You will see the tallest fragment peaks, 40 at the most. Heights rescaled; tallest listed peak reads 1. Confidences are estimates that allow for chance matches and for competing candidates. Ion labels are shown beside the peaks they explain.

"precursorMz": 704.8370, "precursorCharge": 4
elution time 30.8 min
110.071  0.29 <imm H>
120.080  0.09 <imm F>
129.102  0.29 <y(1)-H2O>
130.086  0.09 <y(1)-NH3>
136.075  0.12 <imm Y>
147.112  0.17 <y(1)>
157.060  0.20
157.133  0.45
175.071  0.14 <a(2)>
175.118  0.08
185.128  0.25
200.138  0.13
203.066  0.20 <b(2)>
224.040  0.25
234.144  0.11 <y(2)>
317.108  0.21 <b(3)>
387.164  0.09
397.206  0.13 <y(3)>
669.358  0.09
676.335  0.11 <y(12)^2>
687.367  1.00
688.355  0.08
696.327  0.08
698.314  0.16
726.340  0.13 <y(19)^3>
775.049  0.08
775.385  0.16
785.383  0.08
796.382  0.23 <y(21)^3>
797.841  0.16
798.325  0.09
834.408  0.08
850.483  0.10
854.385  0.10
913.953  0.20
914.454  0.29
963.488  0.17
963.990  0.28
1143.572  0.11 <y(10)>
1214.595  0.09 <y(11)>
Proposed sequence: SDNLPLHENGM(ox)QIHAFAGDKEVYSK
Probability correct: 90%
Elemental formula: C122H186N34O41S; Precursor error: -1.6 ppm; Share of listed intensity explained: 35%; Measured neutral mass: 2815.319 Da; Residues the ladder does not order: S1-D2, P5-L6, H7-I13, F16-V22

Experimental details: Digestion was done with trypsin. Mass spectrometer used: Q Exactive HF.